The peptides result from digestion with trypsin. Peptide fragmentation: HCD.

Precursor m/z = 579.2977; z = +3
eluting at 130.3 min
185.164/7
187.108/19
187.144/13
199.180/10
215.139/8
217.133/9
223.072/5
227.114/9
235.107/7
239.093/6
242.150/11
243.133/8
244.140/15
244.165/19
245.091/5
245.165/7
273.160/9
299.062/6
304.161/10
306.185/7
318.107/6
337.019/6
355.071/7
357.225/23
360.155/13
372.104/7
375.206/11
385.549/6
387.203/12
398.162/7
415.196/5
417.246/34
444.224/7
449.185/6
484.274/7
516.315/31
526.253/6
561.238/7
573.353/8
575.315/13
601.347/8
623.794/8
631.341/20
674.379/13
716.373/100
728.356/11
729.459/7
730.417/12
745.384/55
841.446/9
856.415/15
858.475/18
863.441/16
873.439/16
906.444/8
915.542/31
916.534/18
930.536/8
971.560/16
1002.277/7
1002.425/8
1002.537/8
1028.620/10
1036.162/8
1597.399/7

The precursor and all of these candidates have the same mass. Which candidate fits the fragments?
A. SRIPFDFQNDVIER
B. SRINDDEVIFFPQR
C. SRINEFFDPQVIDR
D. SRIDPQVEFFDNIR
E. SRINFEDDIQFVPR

Best fit: A

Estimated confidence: 99%
Fragment matches:
m/z 215.139: int. IE-CO
m/z 227.114: b_2-NH3
m/z 243.133: int. IE
m/z 244.140: b_2
m/z 304.161: y_2
m/z 357.225: b_3
m/z 360.155: int. PFD
m/z 417.246: y_3
m/z 516.315: y_4
m/z 573.353: a_5
m/z 601.347: b_5
m/z 631.341: y_5
m/z 716.373: b_6
m/z 728.356: y_6-NH3
m/z 745.384: y_6
m/z 856.415: y_7-NH3
m/z 863.441: b_7
m/z 873.439: y_7